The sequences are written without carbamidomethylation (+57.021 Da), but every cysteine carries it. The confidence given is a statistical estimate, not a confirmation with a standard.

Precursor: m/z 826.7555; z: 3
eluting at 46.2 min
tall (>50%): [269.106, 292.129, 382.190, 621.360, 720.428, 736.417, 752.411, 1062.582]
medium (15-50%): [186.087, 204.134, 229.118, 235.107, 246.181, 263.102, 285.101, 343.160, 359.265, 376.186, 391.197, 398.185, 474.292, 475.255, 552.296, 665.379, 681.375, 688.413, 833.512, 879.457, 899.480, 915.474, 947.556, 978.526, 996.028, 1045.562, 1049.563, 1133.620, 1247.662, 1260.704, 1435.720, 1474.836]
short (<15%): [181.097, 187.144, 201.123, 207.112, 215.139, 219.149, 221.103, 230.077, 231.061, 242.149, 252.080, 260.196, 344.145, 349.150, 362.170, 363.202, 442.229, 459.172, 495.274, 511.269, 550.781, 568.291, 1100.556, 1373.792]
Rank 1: M(ox)HLLGLAYQGMNADNLVFDLVK (0.80) or MHLLGLAYQGM(ox)NADNLVFDLVK (0.20)
Same sequence; the site is what is uncertain.
Protein: Methyl-coenzyme M reductase I subunit beta (mcrB, O27236)
Protein's organism: Methanothermobacter thermautotrophicus
Observed mass: 2477.245 Da
Fragment annotation, taking the likeliest candidate:
* 186.09 = int. QG
* 201.12 = int. DL-CO
* 207.11 = int. AY-CO
* 221.10 = b2-CH4SO
* 229.12 = int. DL
* 230.08 = int. DN
* 235.11 = int. AY
* 242.15 = int. GLA
* 246.18 = y2
* 263.10 = int. FD
* 285.10 = b2
* 292.13 = int. YQ
* 343.16 = int. DNL
* 349.15 = int. YQG
* 359.27 = y3
* 362.17 = int. VFD
* 376.19 = int. FDL
* 398.19 = b3
* 442.23 = int. DNLV
* 474.29 = y4
* 475.26 = int. LVFD
* 511.27 = b4
* 550.78 = b10^2+
* 568.29 = b5
* 621.36 = y5
* 681.38 = b6
* 688.41 = b7-CH4SO
* 720.43 = y6
* 752.41 = b7
* 833.51 = y7
* 915.47 = b8
* 947.56 = y8
* 1045.56 = y9-NH3
* 1062.58 = y9
* 1100.56 = b10
* 1133.62 = y10
* 1247.66 = y11
* 1435.72 = y13

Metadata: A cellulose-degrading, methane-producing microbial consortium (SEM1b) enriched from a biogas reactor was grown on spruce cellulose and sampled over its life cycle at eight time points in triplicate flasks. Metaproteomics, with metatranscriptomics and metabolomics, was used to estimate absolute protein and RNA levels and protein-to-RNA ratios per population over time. Experimental condition: organism: SEM1b microbial consortium (Ruminiclostridium thermocellum, Coprothermobacter proteolyticus, Methanothermobacter thermautotrophicus and others); material: cells from culture; medium: spruce cellulose medium; time: 18 h. Peptides were generated by digestion with trypsin. MS instrument: Q Exactive | fragmentation: HCD.